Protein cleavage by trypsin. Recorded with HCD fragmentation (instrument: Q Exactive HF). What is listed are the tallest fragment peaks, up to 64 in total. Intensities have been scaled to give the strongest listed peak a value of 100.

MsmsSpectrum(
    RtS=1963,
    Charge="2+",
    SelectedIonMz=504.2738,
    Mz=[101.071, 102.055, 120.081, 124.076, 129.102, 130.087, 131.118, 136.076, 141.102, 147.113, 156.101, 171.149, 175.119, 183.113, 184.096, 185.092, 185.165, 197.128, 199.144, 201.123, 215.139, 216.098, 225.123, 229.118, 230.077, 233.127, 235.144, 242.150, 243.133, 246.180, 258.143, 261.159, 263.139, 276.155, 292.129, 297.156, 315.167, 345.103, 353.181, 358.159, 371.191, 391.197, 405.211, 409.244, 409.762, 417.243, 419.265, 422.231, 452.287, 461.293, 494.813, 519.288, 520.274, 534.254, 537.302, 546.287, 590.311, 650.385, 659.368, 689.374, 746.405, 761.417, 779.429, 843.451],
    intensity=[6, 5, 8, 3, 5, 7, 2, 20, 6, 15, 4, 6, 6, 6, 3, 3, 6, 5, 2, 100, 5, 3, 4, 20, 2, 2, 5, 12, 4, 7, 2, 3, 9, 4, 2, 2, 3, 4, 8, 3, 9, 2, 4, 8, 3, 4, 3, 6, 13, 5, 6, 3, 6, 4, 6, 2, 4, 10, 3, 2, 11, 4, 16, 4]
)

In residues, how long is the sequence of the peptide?
The peptide has 8 residues.

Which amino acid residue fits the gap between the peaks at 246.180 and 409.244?
They sit 163.064 apart, and that matches tyrosine (Y) (residue mass 163.063).

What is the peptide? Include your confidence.
DLEIQYVK
Estimated probability: 99%
Alternative assignments: -

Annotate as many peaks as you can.
| m/z | ion |
|---|---|
| 101.07 | imm Q |
| 102.06 | imm E |
| 129.10 | y1-H2O |
| 130.09 | y1-NH3 |
| 136.08 | imm Y |
| 147.11 | y1 |
| 201.12 | a2 |
| 215.14 | int(LE-CO) |
| 225.12 | int(LE-H2O) |
| 229.12 | b2 |
| 235.14 | int(YV-CO) |
| 242.15 | int(IQ) |
| 243.13 | int(LE) |
| 246.18 | y2 |
| 263.14 | int(YV) |
| 292.13 | int(QY) |
| 353.18 | int(EIQ-H2O) |
| 358.16 | b3 |
| 371.19 | int(EIQ) |
| 391.20 | int(QYV) |
| 405.21 | int(IQY) |
| 409.24 | y3 |
| 519.29 | y4-H2O |
| 520.27 | y4-NH3 |
| 534.25 | int(EIQY) |
| 537.30 | y4 |
| 650.39 | y5 |
| 761.42 | y6-H2O |
| 779.43 | y6 |

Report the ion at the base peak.
mz=201.123; ion=a2; description=the first 2 residues (DL), charge 1+, minus CO

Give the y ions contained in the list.
y1, y2, y3, y4, y5 and y6.

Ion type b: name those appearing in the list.
b2 and b3.